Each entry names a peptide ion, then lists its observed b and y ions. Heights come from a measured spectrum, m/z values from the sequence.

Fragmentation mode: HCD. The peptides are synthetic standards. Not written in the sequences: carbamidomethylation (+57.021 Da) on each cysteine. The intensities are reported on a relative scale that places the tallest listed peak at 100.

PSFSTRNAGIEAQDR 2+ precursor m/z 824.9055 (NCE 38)
(175.119,100)[y1]  (185.092,25)[b2]  (290.146,8)[y2]  (332.160,9)[b3]  (418.204,7)[y3]  (419.193,6)[b4]  (459.725,5)[b9^2]  (489.242,50)[y4]  (516.267,3)[b10^2]  (565.289,1)[y10^2]
(580.788,4)[b11^2]  (615.813,6)[y11^2]  (616.307,2)[b12^2]  (618.284,15)[y5]  (659.329,10)[y12^2]  (676.341,10)[b6]  (731.368,6)[y6]  (732.863,7)[y13^2]  (737.850,2)[b14^2]  (776.379,4)[y14^2]
(788.390,30)[y7]  (790.384,6)[b7]  (859.427,27)[y8]  (861.421,2)[b8]  (918.443,13)[b9]  (973.470,28)[y9]  (1031.527,11)[b10]  (1160.569,26)[b11]  (1231.607,7)[b12]  (1474.692,21)[b14]

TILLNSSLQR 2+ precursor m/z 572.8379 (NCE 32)
(175.119,6)[y1]  (215.139,69)[b2]  (303.178,3)[y2]  (328.223,29)[b3]  (409.230,1)[y7^2]  (416.262,4)[y3]  (441.307,3)[b4]  (465.772,2)[y8^2]  (503.294,11)[y4]  (590.326,25)[y5]
(704.369,79)[y6]  (817.453,71)[y7]  (930.537,100)[y8]  (1043.621,1)[y9]

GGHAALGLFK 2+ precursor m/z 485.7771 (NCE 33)
(115.050,3)[b2]  (147.113,100)[y1]  (252.109,87)[b3]  (294.181,70)[y2]  (323.146,34)[b4]  (394.183,35)[b5]  (428.756,87)[y8^2]  (457.266,16)[y9^2]  (464.287,26)[y4]  (507.267,20)[b6]
(564.289,56)[b7]  (577.371,15)[y5]  (648.408,48)[y6]  (677.373,45)[b8]  (719.445,83)[y7]  (824.441,8)[b9]

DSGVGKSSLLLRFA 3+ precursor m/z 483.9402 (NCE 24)
(203.066,23)[b2]  (237.123,2)[y2]  (253.658,4)[y4^2]  (260.088,4)[b3]  (310.200,17)[y5^2]  (359.156,7)[b4]  (359.672,1)[b8^2]  (366.742,3)[y6^2]  (393.224,14)[y3]  (410.258,1)[y7^2]
(416.214,3)[b9^2]  (472.756,3)[b10^2]  (506.309,59)[y4]  (517.821,2)[y9^2]  (544.273,1)[b6]  (546.332,52)[y10^2]  (595.866,14)[y11^2]  (607.349,3)[b12^2]  (619.393,42)[y5]  (624.377,100)[y12^2]
(631.305,1)[b7]  (667.893,4)[y13^2]  (680.883,1)[b13^2]  (718.337,12)[b8]  (732.477,3)[y6]  (819.509,1)[y7]  (831.421,18)[b9]  (906.541,4)[y8]  (944.505,3)[b10]  (1091.657,1)[y10]

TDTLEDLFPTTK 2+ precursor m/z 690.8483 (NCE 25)
(147.113,4)[y1]  (217.082,39)[b2]  (248.160,6)[y2]  (318.130,45)[b3]  (349.208,5)[y3]  (431.214,11)[b4]  (446.261,100)[y4]  (475.745,1)[y8^2]  (532.287,2)[y9^2]  (560.256,11)[b5]
(582.811,10)[y10^2]  (593.329,45)[y5]  (640.324,1)[y11^2]  (675.283,9)[b6]  (706.413,19)[y6]  (788.367,11)[b7]  (821.440,55)[y7]  (935.436,11)[b8]  (950.483,92)[y8]  (1032.488,1)[b9]
(1063.567,29)[y9]  (1133.536,1)[b10]  (1164.615,26)[y10]  (1234.584,1)[b11]  (1279.642,3)[y11]